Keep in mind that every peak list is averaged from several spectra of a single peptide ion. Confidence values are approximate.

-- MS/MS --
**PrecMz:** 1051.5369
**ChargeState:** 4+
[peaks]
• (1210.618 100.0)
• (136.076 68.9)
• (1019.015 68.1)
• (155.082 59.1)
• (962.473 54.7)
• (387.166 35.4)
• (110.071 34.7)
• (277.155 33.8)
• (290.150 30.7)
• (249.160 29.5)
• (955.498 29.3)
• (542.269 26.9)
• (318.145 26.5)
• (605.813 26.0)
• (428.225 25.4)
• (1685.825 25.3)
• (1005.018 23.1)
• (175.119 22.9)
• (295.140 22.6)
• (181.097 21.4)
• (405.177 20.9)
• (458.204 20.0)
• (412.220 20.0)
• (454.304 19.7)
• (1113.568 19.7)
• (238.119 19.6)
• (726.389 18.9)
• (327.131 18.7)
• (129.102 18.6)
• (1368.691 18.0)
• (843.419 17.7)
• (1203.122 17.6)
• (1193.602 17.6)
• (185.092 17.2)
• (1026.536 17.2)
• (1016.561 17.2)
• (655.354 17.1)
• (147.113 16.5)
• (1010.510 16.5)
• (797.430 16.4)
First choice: LYLNYLHVTQHNTPDGGIPTIGLPGYSAPSAGTAALNHSGK
Chance of being right: 0.90
Modified residues: none
Calculated mass: 4202.1185 Da
From protein: Catecholate siderophore receptor Fiu (fiu, P75780)
Position in protein: 249-289
Protein's organism: Escherichia coli
Order not shown by the fragments: L1-Y2, L3-V8, T9-G17, P19-G22, P24-Y26, S27-A28, G32-T33, H38-G40
Marked peaks: imm H at 110.071, y1-H2O at 129.102, imm Y at 136.076, y1 at 147.113, int. PG at 155.082, int. PS at 185.092, a2 at 249.160, b2 at 277.155, int. PGY at 318.145, int. PDGG at 327.131, int. PGYS at 405.177, y4 at 428.225, y5 at 542.269, y13^2 at 605.813, y6 at 655.354, y7 at 726.389, y8 at 797.430, y18^2 at 843.419, y10 at 955.498, b17^2 at 962.473, b18-NH3^2 at 1010.510, b8 at 1016.561, b18^2 at 1019.015, y11 at 1026.536, y12 at 1113.568, y13-NH3 at 1193.602, b22^2 at 1203.122, y13 at 1210.618, y15 at 1368.691, y18 at 1685.825

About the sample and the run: The analysed material came from Escherichia coli. Fragmentation type: HCD.